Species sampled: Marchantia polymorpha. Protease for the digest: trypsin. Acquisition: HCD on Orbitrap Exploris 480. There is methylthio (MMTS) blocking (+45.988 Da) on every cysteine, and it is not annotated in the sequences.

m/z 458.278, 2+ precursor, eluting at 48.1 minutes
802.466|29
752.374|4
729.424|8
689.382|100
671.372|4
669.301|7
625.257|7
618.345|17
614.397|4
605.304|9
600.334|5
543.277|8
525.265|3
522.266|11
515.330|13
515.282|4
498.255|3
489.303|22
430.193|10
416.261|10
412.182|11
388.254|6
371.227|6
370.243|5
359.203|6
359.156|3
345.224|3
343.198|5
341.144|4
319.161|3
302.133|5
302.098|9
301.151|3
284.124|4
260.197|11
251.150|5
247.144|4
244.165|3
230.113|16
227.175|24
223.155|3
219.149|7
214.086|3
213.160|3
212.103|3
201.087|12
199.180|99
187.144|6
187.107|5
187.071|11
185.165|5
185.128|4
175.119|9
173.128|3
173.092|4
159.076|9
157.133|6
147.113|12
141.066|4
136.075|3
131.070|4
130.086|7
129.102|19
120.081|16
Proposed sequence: LLAETQLK - high
PTMs: none
Elemental formula: C41H74N10O13
Calculated monoisotopic mass: 914.5437 Da
Intensity explained: 66%
Bond coverage: 7 of 7
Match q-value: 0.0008
Residues the ladder does not order: none
Explained peaks:
129.102,y1-H2O
130.086,y1-NH3
147.113,y1
157.133,LA-CO internal
173.092,AE-CO internal
185.128,LA internal
199.180,a2
201.087,AE internal
212.103,TQ-H2O internal
227.175,b2
230.113,TQ internal
260.197,y2
284.124,AET-H2O internal
302.133,AET internal
341.144,ETQ-H2O internal
343.198,TQL internal
359.156,ETQ internal
370.243,y3-H2O
371.227,y3-NH3
388.254,y3
430.193,AETQ internal
489.303,y4
600.334,y5-H2O
618.345,y5
671.372,y6-H2O
689.382,y6
802.466,y7